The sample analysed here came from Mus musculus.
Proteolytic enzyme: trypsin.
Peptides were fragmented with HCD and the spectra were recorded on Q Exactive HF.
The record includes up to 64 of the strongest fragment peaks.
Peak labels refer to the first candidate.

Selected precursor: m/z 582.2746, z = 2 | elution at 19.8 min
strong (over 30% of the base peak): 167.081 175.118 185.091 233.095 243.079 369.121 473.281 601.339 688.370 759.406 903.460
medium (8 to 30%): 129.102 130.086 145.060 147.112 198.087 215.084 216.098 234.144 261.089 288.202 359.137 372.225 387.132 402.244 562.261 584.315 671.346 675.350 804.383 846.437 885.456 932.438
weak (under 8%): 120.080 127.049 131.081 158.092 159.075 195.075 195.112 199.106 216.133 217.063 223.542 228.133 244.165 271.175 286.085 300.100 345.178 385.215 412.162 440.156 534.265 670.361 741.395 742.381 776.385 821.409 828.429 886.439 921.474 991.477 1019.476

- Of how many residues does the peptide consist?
  It contains 11 residues.

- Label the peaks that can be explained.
  175.12	y1 +R
288.20	y2 +I
402.24	y3 +N
473.28	y4 +A
601.34	y5 +Q
688.37	y6 +S
759.41	y7 +A
846.44	y8 +S
903.46	y9 +G
261.09	b2 +EM
158.09	y1-NH3
271.18	y2-NH3
385.22	y3-NH3
584.32	y5-NH3
670.36	y6-H2O
671.35	y6-NH3
741.40	y7-H2O
742.38	y7-NH3
828.43	y8-H2O
885.46	y9-H2O
886.44	y9-NH3
243.08	b2-H2O
300.10	b3-H2O
387.13	b4-H2O
233.10	a2
127.05	GS-H2O internal
131.08	SA-CO internal
145.06	GS internal
159.08	SA internal
198.09	SQ-H2O internal
216.10	SQ internal
228.13	NI internal

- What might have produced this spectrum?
  EMGSASQANIR
ID confidence: high, 99%
Lower-ranked matches: -

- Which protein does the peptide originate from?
  HEAT repeat-containing protein 1 (Heatr1, G3X9B1), residues 1794 to 1804.

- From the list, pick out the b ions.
  b2.